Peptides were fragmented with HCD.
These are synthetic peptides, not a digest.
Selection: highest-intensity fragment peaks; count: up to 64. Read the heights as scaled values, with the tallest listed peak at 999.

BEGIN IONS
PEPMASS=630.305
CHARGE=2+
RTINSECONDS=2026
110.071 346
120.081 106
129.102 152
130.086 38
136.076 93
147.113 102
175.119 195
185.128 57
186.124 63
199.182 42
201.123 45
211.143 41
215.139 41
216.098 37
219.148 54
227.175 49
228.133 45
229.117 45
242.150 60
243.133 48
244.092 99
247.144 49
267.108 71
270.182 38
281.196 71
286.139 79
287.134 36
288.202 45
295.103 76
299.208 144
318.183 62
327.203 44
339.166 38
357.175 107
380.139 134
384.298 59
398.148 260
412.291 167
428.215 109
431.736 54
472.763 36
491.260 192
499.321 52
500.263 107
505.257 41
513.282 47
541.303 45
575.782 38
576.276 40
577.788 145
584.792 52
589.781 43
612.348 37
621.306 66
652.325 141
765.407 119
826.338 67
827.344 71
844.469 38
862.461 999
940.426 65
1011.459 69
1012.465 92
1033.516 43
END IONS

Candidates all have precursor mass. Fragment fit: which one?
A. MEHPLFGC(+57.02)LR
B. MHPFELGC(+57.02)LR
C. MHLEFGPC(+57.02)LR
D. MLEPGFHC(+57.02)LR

MEHPLFGC(+57.02)LR (A). The counts of b and y ions that match are 9 for A, 3 for B, 2 for C and 2 for D.

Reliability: very high, 99%
Peak assignments:
  175.119 y(1)
  288.202 y(2)
  505.257 y(4)
  652.325 y(5)
  765.407 y(6)
  862.461 y(7)
  431.736 y(7)^2
  500.263 y(8)^2
  398.148 b(3)
  380.139 b(3)-H2O
  621.306 precursor-H2O^2
  211.143 internal PL
  267.108 internal EH
  318.183 internal LFG
  110.071 imm(H)
  120.081 imm(F)